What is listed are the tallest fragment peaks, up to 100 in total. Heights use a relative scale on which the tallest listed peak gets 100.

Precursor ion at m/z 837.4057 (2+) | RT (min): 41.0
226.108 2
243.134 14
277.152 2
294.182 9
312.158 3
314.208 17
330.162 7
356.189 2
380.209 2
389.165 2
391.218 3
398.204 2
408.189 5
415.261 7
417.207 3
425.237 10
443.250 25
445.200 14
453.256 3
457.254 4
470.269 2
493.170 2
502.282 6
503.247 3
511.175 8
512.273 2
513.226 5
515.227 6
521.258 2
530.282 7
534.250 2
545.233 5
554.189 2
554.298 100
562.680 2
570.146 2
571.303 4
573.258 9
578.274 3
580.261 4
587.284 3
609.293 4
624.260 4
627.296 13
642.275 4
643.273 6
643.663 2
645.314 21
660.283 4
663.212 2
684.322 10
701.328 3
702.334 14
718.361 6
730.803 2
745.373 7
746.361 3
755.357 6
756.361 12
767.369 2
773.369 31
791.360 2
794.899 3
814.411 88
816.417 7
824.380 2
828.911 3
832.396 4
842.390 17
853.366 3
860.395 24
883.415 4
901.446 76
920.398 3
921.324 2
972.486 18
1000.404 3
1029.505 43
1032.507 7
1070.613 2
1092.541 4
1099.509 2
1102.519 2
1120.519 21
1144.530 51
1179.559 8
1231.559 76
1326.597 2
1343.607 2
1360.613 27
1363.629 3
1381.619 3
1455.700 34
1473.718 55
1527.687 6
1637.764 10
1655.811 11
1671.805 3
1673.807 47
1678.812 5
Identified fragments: y2 +FK at 294.182, y4 +PY at 554.298, y6 +PY at 814.411, y7 +S at 901.446, y8 +A at 972.486, y9 +G at 1029.505, y10 +D at 1144.530, y11 +S at 1231.559, y12 +E at 1360.613, b3 +SLL at 314.208, b4 +E at 443.250, b5 +S at 530.282, b6 +D at 645.314, b7 +G at 702.334, b8 +A at 773.369, b9 +S at 860.395, b11 +PY at 1120.519, b14 +PYF at 1527.687, y2-NH3 at 277.152, b4-H2O at 425.237, b5-H2O at 512.273, b6-H2O at 627.296, b7-H2O at 684.322, b8-H2O at 755.357, b9-H2O at 842.390, b11-H2O at 1102.519, a8 at 745.373, parent at 1673.807, int(LE) at 243.134, int(PYF) at 408.189
Best match: SLLESDGASPYPYFK
Confidence: high
Chemical formula: C78H112N16O25; Calculated mass: 1672.7985 Da; Explained intensity: 68%; Backbone bonds with an ion: 10 of 14; Neutral mass: 1672.797 Da

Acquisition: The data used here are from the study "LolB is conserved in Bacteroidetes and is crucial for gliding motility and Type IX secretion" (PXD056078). Sample organism: Flavobacterium johnsoniae. Protease: trypsin. Measured on timsTOF Pro.